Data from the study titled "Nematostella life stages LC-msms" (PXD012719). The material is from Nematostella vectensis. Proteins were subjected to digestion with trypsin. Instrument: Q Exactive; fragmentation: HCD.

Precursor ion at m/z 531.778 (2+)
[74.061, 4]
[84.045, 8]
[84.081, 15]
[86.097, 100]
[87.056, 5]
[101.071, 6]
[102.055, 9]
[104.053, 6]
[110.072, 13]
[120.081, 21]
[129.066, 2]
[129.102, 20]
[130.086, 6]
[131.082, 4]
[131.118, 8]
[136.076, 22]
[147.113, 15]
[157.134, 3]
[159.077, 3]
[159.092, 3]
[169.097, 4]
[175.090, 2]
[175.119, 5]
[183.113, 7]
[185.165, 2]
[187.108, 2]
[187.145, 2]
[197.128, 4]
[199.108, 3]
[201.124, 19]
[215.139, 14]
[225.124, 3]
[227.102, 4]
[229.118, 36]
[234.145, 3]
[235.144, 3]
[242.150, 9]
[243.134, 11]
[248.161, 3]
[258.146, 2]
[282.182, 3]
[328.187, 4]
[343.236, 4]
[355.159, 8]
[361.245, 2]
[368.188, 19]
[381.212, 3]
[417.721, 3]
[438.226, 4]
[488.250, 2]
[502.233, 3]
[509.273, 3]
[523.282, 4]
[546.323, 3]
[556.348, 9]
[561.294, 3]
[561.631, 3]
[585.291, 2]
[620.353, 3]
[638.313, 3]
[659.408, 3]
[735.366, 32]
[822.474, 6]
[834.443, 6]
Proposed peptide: LDVPEQFSK (near certain, 99%)
PTMs: none
Molecular formula: C48H75N11O16
Matched intensity: 65%
Protein's organism: Nematostella vectensis
Observed mass: 1061.541 Da
Order taken from the database: L1-D2
Assigned peaks: 84.05 (immonium E-H2O); 84.08 (immonium K-NH3); 86.10 (immonium L/I); 101.07 (immonium Q); 102.06 (immonium E); 120.08 (immonium F); 129.10 (y1-H2O+); 130.09 (y1-NH3+); 147.11 (y1+); 197.13 (VP internal); 199.11 (PE-CO internal); 201.12 (a2+); 227.10 (PE internal); 229.12 (b2+); 234.15 (y2+); 328.19 (b3+); 355.16 (PEQ internal); 368.19 (y6++); 381.21 (y3+); 417.72 (y7++); 502.23 (PEQF internal); 509.27 (y4+); 638.31 (y5+); 735.37 (y6+); 834.44 (y7+)